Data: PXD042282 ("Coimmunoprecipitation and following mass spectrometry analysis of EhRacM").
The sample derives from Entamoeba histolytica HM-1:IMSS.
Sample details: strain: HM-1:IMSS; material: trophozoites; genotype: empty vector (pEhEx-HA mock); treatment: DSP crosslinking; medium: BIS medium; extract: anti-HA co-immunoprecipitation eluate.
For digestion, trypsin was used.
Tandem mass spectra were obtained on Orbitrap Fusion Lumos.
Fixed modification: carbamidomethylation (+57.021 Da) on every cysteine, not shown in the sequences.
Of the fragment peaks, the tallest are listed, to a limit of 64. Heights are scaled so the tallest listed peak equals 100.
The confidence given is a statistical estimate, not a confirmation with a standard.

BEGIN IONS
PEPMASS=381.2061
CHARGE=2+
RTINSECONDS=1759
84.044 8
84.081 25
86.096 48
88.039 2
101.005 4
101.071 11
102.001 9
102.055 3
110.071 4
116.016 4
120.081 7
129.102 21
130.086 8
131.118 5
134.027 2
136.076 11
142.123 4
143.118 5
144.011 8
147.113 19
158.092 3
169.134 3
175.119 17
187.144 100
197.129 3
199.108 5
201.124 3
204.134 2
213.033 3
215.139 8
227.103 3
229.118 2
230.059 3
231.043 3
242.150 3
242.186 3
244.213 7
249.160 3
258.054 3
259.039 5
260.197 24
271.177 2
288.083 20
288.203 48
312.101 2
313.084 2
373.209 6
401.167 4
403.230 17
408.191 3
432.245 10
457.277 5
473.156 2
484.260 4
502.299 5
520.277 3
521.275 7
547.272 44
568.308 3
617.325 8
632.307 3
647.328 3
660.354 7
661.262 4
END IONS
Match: TIDGDLK 0.99
Modifications: none | Chemical formula: C32H56N8O13 | Calculated monoisotopic mass: 760.3967 Da | Cleavages seen: 5 of 6 | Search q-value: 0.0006 | Organism: Entamoeba histolytica
Peak identities: K-NH3 immonium at 84.081; L/I immonium at 86.096; D immonium at 88.039; y(1)-H2O at 129.102; y(1)-NH3 at 130.086; y(1) at 147.113; a(2) at 187.144; b(2)-H2O at 197.129; int(ID-CO) at 201.124; b(2) at 215.139; int(ID) at 229.118; y(2)-H2O at 242.186; y(2) at 260.197; int(DGD) at 288.083; int(IDGD) at 401.167; y(4) at 432.245; y(5) at 547.272; y(6) at 660.354